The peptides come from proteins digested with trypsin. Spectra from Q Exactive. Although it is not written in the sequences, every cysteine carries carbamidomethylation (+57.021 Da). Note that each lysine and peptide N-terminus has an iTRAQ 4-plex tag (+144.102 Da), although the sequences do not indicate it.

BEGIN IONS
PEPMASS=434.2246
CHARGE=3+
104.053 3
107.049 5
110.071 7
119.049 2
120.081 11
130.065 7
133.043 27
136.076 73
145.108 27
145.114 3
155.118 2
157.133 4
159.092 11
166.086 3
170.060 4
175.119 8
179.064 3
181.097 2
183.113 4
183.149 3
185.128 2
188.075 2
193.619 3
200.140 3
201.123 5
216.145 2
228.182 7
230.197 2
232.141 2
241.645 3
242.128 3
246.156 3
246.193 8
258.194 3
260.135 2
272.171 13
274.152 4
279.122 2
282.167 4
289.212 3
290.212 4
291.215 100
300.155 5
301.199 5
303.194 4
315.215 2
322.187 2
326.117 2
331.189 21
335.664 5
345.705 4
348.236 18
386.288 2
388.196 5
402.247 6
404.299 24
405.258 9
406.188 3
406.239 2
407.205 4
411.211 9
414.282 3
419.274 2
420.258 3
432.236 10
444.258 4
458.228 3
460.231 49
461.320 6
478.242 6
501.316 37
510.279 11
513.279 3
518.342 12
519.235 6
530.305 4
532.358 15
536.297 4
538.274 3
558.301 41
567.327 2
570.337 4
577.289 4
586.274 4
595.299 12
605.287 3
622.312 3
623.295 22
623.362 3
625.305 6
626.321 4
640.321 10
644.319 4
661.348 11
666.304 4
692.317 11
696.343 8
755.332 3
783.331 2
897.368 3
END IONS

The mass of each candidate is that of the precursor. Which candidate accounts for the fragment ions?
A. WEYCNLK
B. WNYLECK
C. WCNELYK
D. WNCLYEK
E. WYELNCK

A. Matched b and y ions stand at 8 for A, 2 for B, 2 for C, 3 for D and 3 for E.

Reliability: 0.95
Peak annotations:
| m/z | ion |
|---|---|
| 133.043 | immonium C(cam) |
| 136.076 | immonium Y |
| 145.108 | cleaved tag |
| 159.092 | immonium W |
| 291.215 | y1 |
| 303.194 | a1 |
| 331.189 | b1 |
| 386.288 | y2-H2O |
| 404.299 | y2 |
| 432.236 | a2 |
| 460.231 | b2 |
| 501.316 | y3-NH3 |
| 518.342 | y3 |
| 595.299 | a3 |
| 605.287 | b3-H2O |
| 623.295 | b3 |
| 661.348 | y4-NH3 |
| 755.332 | a4 |
| 783.331 | b4 |
| 897.368 | b5 |